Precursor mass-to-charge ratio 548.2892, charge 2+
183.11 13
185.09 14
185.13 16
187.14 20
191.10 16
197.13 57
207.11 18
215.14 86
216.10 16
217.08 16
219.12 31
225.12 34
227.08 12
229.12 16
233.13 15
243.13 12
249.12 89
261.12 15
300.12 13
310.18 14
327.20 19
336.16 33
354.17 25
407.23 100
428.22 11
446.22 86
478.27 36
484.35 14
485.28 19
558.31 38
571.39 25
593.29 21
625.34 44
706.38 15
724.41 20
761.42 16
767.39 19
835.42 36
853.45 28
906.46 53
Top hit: EIEVFAPYK
Estimated confidence: 99%
Modifications: none
Formula: C53H78N10O15
Theoretical neutral mass: 1094.5648 Da
Mass error: -0.9 ppm
Share of listed intensity explained: 34%
Protein match: Glycosyltransferase (CT0344, Q8KFI2)
Organism: Chlorobaculum tepidum
Measured neutral mass: 1094.564 Da
Assigned peaks: a2 = 215.14; b2-H2O = 225.12; b2 = 243.13; y2 = 310.18; b3-H2O = 354.17; y3 = 407.23; y4 = 478.27; y5 = 625.34; y6 = 724.41; y7 = 853.45

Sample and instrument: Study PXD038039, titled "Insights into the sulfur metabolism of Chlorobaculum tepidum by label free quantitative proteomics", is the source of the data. The sample material stems from Chlorobaculum tepidum TLS. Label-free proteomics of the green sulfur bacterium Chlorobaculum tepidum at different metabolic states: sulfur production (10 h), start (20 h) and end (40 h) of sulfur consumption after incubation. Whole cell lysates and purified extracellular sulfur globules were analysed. Recorded for this sample: material: extracellular sulfur globules; time: 20 hours post incubation. Digestion protease: trypsin. Fragment ions were generated by HCD.